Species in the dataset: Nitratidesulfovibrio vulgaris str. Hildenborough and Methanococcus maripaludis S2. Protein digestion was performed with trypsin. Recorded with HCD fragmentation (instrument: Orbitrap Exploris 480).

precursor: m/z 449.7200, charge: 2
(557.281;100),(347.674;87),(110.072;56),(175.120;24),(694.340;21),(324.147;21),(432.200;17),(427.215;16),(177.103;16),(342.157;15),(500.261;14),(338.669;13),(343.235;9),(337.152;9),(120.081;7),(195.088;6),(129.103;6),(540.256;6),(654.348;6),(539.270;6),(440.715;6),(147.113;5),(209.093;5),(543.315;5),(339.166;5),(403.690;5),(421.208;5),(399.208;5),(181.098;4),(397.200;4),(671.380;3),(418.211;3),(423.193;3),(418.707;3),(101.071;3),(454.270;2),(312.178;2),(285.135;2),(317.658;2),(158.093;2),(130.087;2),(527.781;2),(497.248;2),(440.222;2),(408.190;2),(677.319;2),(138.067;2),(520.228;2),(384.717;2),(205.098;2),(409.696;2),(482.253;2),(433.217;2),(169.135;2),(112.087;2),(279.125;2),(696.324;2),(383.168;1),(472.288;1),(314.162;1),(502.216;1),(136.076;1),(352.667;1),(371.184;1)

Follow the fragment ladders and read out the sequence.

For the precursor at m/z 449.7200 in charge state 2+, the neutral mass is 897.425 Da.

Reading from the C-terminal end, the y series starts at water plus a proton (19.018):
y1 175.120: +156.102 = R
y2 312.178: +137.058 = H
y3 399.208: +87.030 = S
y4 500.261: +101.053 = T
y5 557.281: +57.020 = G
y6 694.340: +137.059 = H
Intact peptide (MH+) less the final y ion: 204.09 = possibly F + G

b-ion ladder, read starting at the N-terminus, from a single proton (1.007):
b2 205.098: +204.091 = possibly F + G
b3 342.157: +137.059 = H

These steps get as far as {204.091}HGTSHR, leaving the gaps open.

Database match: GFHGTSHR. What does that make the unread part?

GF weighs 204.090, for the gap of 204.091.
Whole peptide: calculated 897.421 Da, measured 897.425.

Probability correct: 99%
Fragment assignments: Imm-H = 110.072, Imm-R-NH3 = 112.087, Imm-F = 120.081, y1-NH3 = 158.093, y1 = 175.120, a2 = 177.103, internal HG = 195.088, b2 = 205.098, internal FH = 285.135, y2 = 312.178, a3 = 314.162, b3-H2O = 324.147, y6-H2O(2+) = 338.669, b3 = 342.157, y6(2+) = 347.674, internal HGTS = 383.168, y3 = 399.208, y7(2+) = 421.208, precursor-H2O(2+) = 440.715, y4-H2O = 482.253, y4 = 500.261, y5-H2O = 539.270, y5-NH3 = 540.256, y5 = 557.281, y6-NH3 = 677.319, y6 = 694.340